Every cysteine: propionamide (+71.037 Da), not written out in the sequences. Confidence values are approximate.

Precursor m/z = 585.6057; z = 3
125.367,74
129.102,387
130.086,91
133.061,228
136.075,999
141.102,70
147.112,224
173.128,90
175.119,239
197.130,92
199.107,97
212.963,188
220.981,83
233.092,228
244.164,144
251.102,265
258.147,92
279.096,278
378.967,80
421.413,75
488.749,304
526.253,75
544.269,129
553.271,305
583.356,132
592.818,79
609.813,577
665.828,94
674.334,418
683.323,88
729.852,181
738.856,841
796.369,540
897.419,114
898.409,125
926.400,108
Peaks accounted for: 136.075 imm(Y), 175.119 y1, 251.102 a2, 279.096 b2, 488.749 y8 2+, 544.269 y9-H2O 2+, 553.271 y9 2+, 609.813 y10 2+, 674.334 y11 2+, 729.852 y12-H2O 2+, 738.856 y12 2+, 796.369 y13 2+
Top candidate: YDEELEGERPQSFR
P(correct): 0.99
Elemental formula: C75H111N21O28 | Matched intensity: 62% | Bonds covered: 7 of 13 | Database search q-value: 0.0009 | Protein match: Spliceosome associated factor 1, recruiter of U4/U6.U5 tri-snRNP (SART1, F1MZ21)

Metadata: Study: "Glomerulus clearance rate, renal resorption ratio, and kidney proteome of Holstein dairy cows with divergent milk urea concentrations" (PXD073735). Species: Bos taurus. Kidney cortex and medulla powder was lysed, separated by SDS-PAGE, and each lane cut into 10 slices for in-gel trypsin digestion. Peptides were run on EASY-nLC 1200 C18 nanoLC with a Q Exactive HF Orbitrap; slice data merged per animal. Sample conditions: strain: German Holstein; material: kidney cortex and medulla; medium: total mixed ration, 15% crude protein. Cleavage enzyme: trypsin. The spectra were recorded on Q Exactive HF.